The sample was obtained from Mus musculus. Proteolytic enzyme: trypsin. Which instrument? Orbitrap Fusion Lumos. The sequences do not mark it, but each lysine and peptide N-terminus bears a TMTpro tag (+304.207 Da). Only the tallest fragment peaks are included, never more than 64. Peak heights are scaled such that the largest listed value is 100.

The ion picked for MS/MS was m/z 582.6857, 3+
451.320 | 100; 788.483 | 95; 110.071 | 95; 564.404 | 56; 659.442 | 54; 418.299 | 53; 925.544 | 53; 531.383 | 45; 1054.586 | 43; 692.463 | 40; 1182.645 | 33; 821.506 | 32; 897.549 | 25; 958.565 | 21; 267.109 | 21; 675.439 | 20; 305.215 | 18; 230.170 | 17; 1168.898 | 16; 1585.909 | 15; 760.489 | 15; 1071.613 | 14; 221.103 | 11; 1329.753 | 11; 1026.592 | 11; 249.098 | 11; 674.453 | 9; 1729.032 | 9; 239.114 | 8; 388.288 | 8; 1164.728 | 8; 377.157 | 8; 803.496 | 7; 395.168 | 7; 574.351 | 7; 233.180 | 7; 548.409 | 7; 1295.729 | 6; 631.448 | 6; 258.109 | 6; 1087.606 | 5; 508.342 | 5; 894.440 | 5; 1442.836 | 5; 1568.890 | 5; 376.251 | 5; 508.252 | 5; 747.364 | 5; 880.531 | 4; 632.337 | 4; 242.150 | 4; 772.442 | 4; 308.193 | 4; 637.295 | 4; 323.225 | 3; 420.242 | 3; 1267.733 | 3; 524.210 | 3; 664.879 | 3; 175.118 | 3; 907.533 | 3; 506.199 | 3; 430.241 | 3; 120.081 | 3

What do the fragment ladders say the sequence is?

The precursor appears at m/z 582.6857 with charge 3+; its neutral mass is 1745.035 Da.

y ladder (C-terminus first), start = water + proton (19.018):
y1 451.320: +432.302 = K(+304.21)
y2 564.404: +113.084 = L/I
y3 692.463: +128.059 = Q
y4 821.506: +129.043 = E
y5 958.565: +137.059 = H
y6 1087.606: +129.041 = E
The gap from the last y ion to the whole peptide (MH+) is 658.44, which corresponds to an open gap

b ions in order from the N-terminus, measured from a proton (1.007):
b1 418.299: +417.292 = L/I with the terminal +304.21
b2 531.383: +113.084 = L/I
b3 659.442: +128.059 = Q
b4 788.483: +129.041 = E
b5 925.544: +137.061 = H
b6 1054.586: +129.042 = E
b7 1182.645: +128.059 = Q
b8 1295.729: +113.084 = L/I
From the final b ion to the whole peptide (MH+ minus water): 432.30 = K(+304.21)

The match is the peptide ILQEHEQIK. Its calculated mass is 1745.033 Da. Note that the steps do not separate L from I.

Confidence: 99%
Fragment matches:
m/z 451.320: y1
m/z 564.404: y2
m/z 692.463: y3
m/z 821.506: y4
m/z 958.565: y5
m/z 1087.606: y6
m/z 664.879: y8++
m/z 418.299: b1
m/z 531.383: b2
m/z 659.442: b3
m/z 788.483: b4
m/z 925.544: b5
m/z 1054.586: b6
m/z 1182.645: b7
m/z 1295.729: b8
m/z 674.453: y3-H2O
m/z 675.439: y3-NH3
m/z 803.496: y4-H2O
m/z 907.533: b5-H2O
m/z 631.448: a3
m/z 760.489: a4
m/z 897.549: a5
m/z 1026.592: a6
m/z 1267.733: a8
m/z 239.114: int. EH-CO
m/z 242.150: int. LQ
m/z 249.098: int. EH-H2O
m/z 258.109: int. QE
m/z 267.109: int. EH
m/z 377.157: int. QEH-H2O
m/z 395.168: int. QEH
m/z 508.252: int. LQEH
m/z 524.210: int. QEHE
m/z 110.071: imm H
m/z 305.215: intact tag